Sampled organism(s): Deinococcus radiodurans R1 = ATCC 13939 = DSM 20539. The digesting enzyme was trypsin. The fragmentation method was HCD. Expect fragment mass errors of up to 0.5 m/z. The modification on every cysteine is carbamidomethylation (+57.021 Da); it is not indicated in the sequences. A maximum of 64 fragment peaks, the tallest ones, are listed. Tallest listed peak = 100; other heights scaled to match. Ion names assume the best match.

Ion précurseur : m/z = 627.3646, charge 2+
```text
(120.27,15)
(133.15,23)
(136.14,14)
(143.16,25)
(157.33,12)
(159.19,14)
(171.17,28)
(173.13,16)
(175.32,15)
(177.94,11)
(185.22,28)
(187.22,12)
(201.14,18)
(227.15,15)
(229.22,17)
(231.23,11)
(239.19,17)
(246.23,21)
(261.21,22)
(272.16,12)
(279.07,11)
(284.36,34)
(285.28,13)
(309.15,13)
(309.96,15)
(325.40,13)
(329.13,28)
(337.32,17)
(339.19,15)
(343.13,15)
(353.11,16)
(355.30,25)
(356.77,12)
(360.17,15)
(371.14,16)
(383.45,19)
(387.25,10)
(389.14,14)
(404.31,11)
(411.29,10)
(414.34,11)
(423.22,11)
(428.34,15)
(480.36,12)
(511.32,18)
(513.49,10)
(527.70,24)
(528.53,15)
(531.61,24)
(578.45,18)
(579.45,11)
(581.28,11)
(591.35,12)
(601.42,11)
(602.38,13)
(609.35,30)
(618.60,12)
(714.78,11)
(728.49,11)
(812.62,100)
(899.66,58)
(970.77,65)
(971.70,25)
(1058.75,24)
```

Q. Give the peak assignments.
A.
175.32  y1+
246.23  y2+
531.61  y5+
602.38  y6+
812.62  y8+
899.66  y9+
970.77  y10+
171.17  b2+
284.36  b3+
355.30  b4+
157.33  y1-H2O+
337.32  b4-H2O+
143.16  a2+
414.34  a5+
618.60  p-H2O++
971.70  y10+ 13C

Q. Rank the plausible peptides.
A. AVIASPLAGLDAR (prob. 0.99)

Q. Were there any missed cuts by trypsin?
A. None.